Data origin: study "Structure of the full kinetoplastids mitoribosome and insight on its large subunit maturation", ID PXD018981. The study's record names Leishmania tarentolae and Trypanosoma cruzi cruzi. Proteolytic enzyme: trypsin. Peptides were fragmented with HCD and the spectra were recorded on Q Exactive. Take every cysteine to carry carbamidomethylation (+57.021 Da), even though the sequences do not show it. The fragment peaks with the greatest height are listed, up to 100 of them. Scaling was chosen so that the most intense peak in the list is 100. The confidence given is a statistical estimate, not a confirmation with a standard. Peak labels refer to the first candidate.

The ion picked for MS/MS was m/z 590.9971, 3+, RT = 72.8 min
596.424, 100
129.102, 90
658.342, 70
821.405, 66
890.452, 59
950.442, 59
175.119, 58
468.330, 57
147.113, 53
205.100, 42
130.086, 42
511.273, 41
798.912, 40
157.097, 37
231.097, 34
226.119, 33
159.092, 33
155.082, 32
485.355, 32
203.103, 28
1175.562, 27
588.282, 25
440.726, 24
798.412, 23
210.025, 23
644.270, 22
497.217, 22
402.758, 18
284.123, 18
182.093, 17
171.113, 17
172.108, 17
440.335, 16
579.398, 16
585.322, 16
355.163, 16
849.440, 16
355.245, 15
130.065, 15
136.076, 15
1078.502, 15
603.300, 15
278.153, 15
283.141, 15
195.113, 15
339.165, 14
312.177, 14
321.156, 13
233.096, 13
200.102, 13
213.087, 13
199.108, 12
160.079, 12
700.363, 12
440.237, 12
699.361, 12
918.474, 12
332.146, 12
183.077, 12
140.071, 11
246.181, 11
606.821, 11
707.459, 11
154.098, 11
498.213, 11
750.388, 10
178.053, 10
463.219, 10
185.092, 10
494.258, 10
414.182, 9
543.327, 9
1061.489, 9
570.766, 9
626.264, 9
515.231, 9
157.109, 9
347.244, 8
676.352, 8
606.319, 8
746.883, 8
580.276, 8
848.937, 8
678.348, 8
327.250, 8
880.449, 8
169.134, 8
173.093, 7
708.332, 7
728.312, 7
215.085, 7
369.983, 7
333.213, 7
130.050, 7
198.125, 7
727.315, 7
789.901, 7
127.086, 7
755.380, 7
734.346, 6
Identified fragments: 175.119 is y1 +R | 312.177 is y2 +H | 440.237 is y3 +Q | 511.273 is y4 +A | 658.342 is y5 +F | 821.405 is y6 +Y | 950.442 is y7 +E | 1078.502 is y8 +Q | 1175.562 is y9 +P | 588.282 is y9++ | 355.245 is b3 +RVV | 468.330 is b4 +L | 596.424 is b5 +K | 347.244 is b6++ +P | 157.109 is y1-H2O | 1061.489 is y8-NH3 | 700.363 is y11-NH3++ | 579.398 is b5-NH3 | 402.758 is b7-NH3++ | 327.250 is a3 | 440.335 is a4 | 585.322 is prec-NH3+++ | 355.163 is internal PQE | 136.076 is imm Y
Peptide: RVVLKPQEYFAQHR
Chance of being right: 99%
Precursor error: +0.3 ppm
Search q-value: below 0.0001
Organism: Leishmania tarentolae
Probably co-isolated: QATMTETPTWHRPLQCSSVK/4 at m/z 590.29, with 147.113 is y1 | 200.102 is b2 | 246.181 is y2 | 333.213 is y3 | 580.276 is y5 | 708.332 is y6 | 918.474 is y8